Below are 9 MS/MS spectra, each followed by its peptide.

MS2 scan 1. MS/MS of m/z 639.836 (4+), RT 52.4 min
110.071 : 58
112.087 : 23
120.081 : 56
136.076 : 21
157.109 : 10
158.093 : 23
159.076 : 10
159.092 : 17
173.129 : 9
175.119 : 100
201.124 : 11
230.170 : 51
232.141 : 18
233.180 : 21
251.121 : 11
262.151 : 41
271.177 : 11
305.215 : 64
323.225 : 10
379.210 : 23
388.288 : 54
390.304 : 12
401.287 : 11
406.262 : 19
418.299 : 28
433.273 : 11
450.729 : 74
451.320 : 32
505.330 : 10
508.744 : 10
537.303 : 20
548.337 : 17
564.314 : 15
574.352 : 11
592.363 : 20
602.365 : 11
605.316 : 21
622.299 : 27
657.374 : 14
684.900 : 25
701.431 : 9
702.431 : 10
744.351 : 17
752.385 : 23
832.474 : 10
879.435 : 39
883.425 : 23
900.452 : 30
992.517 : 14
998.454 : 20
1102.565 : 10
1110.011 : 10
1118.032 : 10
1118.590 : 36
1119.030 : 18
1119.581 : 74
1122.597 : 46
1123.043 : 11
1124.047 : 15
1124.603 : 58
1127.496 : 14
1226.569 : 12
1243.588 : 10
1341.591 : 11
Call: (tmtpro)-TMTQK(tmtpro)DVEDMFSRFGR [90%]
Ions assigned: 175.12 = y1; 450.73 = y7^2; 305.22 = intact tag; 120.08 = immonium F; 900.45 = y7; 622.30 = y10^2; 379.21 = y3; 883.43 = y7-NH3; 158.09 = y1-NH3; 752.39 = y6-NH3; 112.09 = immonium R-NH3; 605.32 = y5-NH3; 998.45 = y8-NH3; 537.30 = b2; 406.26 = b1; 232.14 = y2; 657.37 = b6^2; 1127.50 = y9-NH3; 1226.57 = y10-NH3; 1341.59 = y11-NH3; 1243.59 = y10; 157.11 = y1-H2O

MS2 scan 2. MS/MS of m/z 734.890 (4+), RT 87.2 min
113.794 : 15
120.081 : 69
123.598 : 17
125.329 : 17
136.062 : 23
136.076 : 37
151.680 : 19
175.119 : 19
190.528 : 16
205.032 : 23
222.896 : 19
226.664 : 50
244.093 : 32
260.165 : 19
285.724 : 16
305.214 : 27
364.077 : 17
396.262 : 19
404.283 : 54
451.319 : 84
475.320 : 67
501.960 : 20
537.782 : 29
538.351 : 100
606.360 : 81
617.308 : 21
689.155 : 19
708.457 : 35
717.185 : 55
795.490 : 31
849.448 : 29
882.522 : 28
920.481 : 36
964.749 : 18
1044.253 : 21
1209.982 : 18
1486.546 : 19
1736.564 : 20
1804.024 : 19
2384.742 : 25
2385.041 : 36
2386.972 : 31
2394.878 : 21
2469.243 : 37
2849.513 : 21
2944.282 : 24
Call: (tmtpro)-VAMQDATAQMAMLQFISSGLSK(tmtpro) [90%]
Ions assigned: 538.35 = y2; 451.32 = y1; 606.36 = b3; 120.08 = immonium F; 475.32 = b2; 404.28 = b1; 920.48 = b6; 708.46 = y4; 244.09 = QD internal; 795.49 = y5; 849.45 = b5; 882.52 = y6; 305.21 = intact tag

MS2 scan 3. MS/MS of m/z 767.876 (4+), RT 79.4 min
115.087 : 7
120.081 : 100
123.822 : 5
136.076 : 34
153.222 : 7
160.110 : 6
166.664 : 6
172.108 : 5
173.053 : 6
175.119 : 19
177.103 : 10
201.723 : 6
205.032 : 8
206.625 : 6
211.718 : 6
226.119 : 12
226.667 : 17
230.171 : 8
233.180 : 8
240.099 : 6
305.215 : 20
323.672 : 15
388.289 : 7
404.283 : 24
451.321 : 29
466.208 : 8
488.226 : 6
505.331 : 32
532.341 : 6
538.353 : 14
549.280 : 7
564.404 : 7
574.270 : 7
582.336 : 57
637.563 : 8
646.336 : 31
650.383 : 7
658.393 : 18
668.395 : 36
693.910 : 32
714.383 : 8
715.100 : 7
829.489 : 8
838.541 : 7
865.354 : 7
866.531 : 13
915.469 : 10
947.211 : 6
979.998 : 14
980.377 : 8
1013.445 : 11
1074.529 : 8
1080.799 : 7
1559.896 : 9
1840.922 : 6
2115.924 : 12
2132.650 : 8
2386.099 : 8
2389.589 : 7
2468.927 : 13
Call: (tmtpro)-VTYVVLDEADRMFDMGFEPQVM(ox)R [90%]
Ions assigned: 120.08 = immonium F; 582.34 = y5-CH4SO; 668.40 = b3; 136.08 = immonium Y; 505.33 = b2; 646.34 = y5; 404.28 = b1; 305.22 = intact tag; 175.12 = y1; 323.67 = y5^2; 980.00 = b14^2; 866.53 = b5; 915.47 = y8-CH4SO; 650.38 = b3-H2O; 838.54 = a5; 549.28 = y4

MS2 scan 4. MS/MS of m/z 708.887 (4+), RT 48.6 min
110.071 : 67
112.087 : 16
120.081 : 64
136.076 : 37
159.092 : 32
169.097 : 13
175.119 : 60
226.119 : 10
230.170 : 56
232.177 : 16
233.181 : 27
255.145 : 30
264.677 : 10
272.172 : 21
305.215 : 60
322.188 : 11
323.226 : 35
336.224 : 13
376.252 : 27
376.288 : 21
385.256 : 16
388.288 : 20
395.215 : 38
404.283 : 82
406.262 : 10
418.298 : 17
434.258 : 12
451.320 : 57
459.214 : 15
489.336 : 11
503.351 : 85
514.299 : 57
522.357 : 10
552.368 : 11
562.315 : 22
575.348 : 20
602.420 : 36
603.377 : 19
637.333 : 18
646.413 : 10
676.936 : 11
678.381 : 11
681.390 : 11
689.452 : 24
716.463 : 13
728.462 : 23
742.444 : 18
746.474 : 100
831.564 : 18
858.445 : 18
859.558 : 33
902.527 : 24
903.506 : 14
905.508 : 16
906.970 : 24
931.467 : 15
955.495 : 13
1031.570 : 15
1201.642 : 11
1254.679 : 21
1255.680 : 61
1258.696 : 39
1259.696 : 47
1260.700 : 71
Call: (tmtpro)-VVVSGLPPSGSWQDLK(tmtpro)DHM(ox)R [90%]
Ions assigned: 746.47 = b5; 503.35 = b2; 404.28 = b1; 110.07 = immonium H; 305.22 = intact tag; 175.12 = y1; 395.22 = y3-CH4SO; 602.42 = b3; 859.56 = b6; 159.09 = immonium W; 689.45 = b4; 728.46 = b5-H2O; 376.29 = a1; 831.56 = a6; 112.09 = immonium R-NH3; 459.21 = y3

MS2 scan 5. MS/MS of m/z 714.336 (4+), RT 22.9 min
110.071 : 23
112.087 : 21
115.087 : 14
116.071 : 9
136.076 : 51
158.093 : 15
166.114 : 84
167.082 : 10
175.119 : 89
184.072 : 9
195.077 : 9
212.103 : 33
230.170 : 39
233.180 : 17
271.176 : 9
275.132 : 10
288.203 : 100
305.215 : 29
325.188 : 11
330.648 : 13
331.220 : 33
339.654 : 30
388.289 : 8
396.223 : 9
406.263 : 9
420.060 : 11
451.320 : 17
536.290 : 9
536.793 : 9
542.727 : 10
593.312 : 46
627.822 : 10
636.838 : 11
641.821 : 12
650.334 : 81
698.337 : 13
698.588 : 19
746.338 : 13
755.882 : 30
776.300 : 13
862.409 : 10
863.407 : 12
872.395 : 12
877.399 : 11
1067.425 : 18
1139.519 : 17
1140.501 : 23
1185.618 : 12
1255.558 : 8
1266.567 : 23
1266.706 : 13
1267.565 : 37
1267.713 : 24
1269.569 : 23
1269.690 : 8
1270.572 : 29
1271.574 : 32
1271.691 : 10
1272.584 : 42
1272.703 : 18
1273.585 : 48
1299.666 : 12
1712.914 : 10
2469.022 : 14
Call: (tmtpro)-YRTTSSANNPNLM(ox)YQDECDRR [90%]
Ions assigned: 175.12 = y1; 166.11 = y2^2; 650.33 = b9^2; 136.08 = immonium Y; 593.31 = b8^2; 331.22 = y2; 755.88 = b11^2; 339.65 = y5^2; 305.22 = intact tag; 112.09 = immonium R-NH3; 698.59 = precursor-CH4SO^4 13C; 1067.43 = y8-NH3; 158.09 = y1-NH3; 698.34 = precursor-CH4SO^4; 776.30 = y6-NH3; 330.65 = y5-H2O^2; 1185.62 = b8; 641.82 = b9-NH3^2; 1299.67 = b9; 325.19 = PNL internal; 542.73 = y8^2; 275.13 = y4^2; 536.79 = b7^2 13C; 536.29 = b7^2

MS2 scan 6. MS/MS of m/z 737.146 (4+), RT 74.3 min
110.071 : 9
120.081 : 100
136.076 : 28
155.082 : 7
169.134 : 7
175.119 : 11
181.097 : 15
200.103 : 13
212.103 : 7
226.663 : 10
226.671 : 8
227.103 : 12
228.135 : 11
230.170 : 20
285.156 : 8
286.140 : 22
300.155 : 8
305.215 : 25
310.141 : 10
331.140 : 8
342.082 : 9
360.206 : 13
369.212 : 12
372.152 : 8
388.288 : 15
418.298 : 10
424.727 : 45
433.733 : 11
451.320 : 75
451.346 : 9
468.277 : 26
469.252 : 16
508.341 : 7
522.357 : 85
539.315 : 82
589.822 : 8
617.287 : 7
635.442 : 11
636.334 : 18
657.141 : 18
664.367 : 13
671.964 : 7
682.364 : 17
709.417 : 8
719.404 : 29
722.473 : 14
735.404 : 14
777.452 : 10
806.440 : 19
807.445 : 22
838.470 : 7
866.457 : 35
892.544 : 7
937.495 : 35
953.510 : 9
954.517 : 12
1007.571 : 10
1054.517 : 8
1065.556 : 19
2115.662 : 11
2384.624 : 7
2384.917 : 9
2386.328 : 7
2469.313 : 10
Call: (tmtpro)-YAPTEAQLNAVDALIDSM(ox)SLAK(tmtpro) [90%]
Ions assigned: 522.36 = y2; 539.32 = b2; 451.32 = y1; 937.50 = b6; 866.46 = b5; 719.40 = b4-H2O; 136.08 = immonium Y; 468.28 = b1; 305.22 = intact tag; 286.14 = AVD internal; 1065.56 = b7; 722.47 = y4; 635.44 = y3; 1007.57 = y7-CH4SO; 300.16 = DAL internal; 285.16 = NAV internal; 892.54 = y6-CH4SO

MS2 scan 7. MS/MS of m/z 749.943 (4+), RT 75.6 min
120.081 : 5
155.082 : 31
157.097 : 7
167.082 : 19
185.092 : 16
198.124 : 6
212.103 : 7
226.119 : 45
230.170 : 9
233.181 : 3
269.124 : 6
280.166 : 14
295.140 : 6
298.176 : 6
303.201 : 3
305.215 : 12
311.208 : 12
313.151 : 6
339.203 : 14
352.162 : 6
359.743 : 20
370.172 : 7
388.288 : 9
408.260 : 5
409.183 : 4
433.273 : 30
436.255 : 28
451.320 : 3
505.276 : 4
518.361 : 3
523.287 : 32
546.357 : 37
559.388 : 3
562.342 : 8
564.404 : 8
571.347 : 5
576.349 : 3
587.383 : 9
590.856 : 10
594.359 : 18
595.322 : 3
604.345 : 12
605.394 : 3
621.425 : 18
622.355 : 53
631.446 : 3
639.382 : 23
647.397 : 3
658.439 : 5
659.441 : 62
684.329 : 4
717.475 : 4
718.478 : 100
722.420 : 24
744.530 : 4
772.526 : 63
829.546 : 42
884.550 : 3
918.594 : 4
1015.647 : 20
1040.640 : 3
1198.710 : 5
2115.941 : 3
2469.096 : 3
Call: (tmtpro)-QILLGPNTGLSGGMPGALPSLPGK(tmtpro)I [99%]
Ions assigned: 718.48 = y4; 772.53 = b4; 659.44 = b3; 226.12 = PGA internal; 829.55 = b5; 546.36 = b2; 523.29 = PGALPS internal; 155.08 = GP internal; 433.27 = b1; 436.26 = PGALP internal; 359.74 = y4^2; 1015.65 = y7; 167.08 = PS-H2O internal; 621.43 = y3; 185.09 = PS internal; 339.20 = PGAL internal; 280.17 = LPS-H2O internal; 305.22 = intact tag; 587.38 = PGK(tmtpro) internal; 564.40 = y2; 212.10 = PN internal; 370.17 = GPNT internal; 157.10 = PS-CO internal; 295.14 = PNT-H2O internal; 269.12 = GPN internal; 313.15 = PNT internal; 298.18 = LPS internal; 1198.71 = b9; 744.53 = a4; 918.59 = y6; 1040.64 = b7; 631.45 = a3; 518.36 = a2; 884.55 = PSLPGK(tmtpro) internal

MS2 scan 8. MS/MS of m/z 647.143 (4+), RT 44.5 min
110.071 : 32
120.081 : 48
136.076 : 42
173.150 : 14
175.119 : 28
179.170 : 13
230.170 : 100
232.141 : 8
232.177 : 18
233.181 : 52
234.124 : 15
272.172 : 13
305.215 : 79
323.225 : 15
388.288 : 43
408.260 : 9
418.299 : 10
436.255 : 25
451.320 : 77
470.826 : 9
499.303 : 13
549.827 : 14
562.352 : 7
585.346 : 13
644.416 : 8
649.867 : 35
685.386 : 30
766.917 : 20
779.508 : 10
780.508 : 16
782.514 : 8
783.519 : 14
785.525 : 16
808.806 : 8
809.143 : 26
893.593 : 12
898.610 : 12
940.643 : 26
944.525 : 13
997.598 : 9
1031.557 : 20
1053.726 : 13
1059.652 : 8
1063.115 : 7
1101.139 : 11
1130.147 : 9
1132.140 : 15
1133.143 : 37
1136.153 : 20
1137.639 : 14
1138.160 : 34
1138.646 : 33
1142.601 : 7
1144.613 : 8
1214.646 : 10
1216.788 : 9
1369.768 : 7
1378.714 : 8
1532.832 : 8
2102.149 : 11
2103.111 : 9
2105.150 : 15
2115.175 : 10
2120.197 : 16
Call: (tmtpro)-MK(tmtpro)ETAEAYLGK(tmtpro)K(tmtpro) [99%]
Ions assigned: 305.22 = intact tag; 451.32 = y1; 136.08 = immonium Y; 649.87 = b6^2; 685.39 = b7^2; 940.64 = y3; 436.26 = b1; 766.92 = b8^2; 549.83 = b4^2; 499.30 = b3^2; 1053.73 = y4; 585.35 = b5^2; 1216.79 = y5; 470.83 = y3^2; 408.26 = a1; 997.60 = b3; 644.42 = y6^2; 1532.83 = b8; 1369.77 = b7

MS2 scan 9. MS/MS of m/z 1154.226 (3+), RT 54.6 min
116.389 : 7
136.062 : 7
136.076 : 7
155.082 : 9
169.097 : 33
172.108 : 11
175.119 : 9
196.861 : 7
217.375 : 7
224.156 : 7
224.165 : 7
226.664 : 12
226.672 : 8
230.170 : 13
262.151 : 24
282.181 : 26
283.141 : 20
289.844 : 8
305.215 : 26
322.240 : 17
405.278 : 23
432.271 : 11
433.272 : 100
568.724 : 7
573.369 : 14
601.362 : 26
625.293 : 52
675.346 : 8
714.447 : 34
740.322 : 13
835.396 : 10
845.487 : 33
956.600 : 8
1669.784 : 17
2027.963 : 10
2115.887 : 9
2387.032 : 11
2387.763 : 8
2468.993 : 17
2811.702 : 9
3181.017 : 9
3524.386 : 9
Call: (tmtpro)-QPAIMPGQSYGLEDGSCSYK(tmtpro)DFSESR [90%]
Ions assigned: 433.27 = b1; 625.29 = y5; 714.45 = b4; 845.49 = b5; 169.10 = PA internal; 305.22 = intact tag; 282.18 = PAI internal; 601.36 = b3; 262.15 = y2; 405.28 = a1; 283.14 = PGQ internal; 1669.78 = y12; 573.37 = a3; 740.32 = y6; 835.40 = y12^2; 155.08 = PG internal; 175.12 = y1; 136.08 = immonium Y

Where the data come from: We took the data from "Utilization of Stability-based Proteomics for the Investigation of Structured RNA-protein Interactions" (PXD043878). The sample derives from Homo sapiens. Recorded for this sample: strain: LNCaP; material: nuclear lysate. Protease used: trypsin. Spectra were recorded on Orbitrap Exploris 480 using HCD fragmentation.